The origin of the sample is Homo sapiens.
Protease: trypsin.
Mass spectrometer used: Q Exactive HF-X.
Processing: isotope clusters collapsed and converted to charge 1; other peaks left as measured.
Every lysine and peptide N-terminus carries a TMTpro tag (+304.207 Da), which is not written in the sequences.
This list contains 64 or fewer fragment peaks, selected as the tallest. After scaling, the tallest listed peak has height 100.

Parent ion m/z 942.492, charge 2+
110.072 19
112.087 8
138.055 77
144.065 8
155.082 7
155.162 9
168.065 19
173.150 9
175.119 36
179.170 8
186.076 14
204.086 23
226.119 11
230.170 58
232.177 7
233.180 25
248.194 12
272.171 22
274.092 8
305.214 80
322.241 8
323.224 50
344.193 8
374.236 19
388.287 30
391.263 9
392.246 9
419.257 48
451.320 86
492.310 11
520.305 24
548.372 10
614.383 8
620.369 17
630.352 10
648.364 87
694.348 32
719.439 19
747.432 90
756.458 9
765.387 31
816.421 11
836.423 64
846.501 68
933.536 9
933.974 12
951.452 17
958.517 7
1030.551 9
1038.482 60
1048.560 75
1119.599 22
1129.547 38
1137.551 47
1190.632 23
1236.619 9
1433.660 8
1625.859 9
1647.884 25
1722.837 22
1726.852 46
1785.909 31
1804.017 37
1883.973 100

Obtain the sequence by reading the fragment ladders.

Precursor at m/z 942.492 and 2+, hence neutral mass 1882.969 Da.

y series, reading in from the C-terminus, initial value water plus a proton (19.018):
y1 451.320: +432.302 = K(+304.21)
y2 694.348: +243.028 = Y(+79.97)
y3 765.387: +71.039 = A
y4 836.423: +71.036 = A
y5 951.452: +115.029 = D
y6 1038.482: +87.030 = S
y7 1137.551: +99.069 = V
y8 1236.619: +99.068 = V
End of the y ladder to MH+: 647.36 = a gap, left open

b ladder, read from the N-terminal end, beginning with a proton (1.007):
b1 419.257: +418.250 = N with the terminal +304.21
b2 520.305: +101.048 = T
b3 648.364: +128.059 = Q
b4 747.432: +99.068 = V
b5 846.501: +99.069 = V
b6 933.536: +87.035 = S
b7 1048.560: +115.024 = D
b8 1119.599: +71.039 = A
b9 1190.632: +71.033 = A
b10 1433.660: +243.028 = Y(+79.97)
Taking water and the last b ion from MH+ leaves 432.31 = K(+304.21)

Record: peptide NTQVVSDAAY(+79.97)K, matched; mass 1882.969 Da, calculated.

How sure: confident, 99%
Ion assignments: intact tag at 305.214; a1 at 391.263; b1 at 419.257; y1 at 451.320; a2 at 492.310; b2 at 520.305; a3 at 620.369; b3-H2O at 630.352; b3 at 648.364; y2 at 694.348; a4 at 719.439; b4 at 747.432; y3 at 765.387; y4 at 836.423; b5 at 846.501; b6 at 933.536; p-NH3 2+ at 933.974; y5 at 951.452; b7-H2O at 1030.551; y6 at 1038.482; b7 at 1048.560; b8 at 1119.599; y7 at 1137.551; b9 at 1190.632; y8 at 1236.619; b10 at 1433.660; p at 1883.973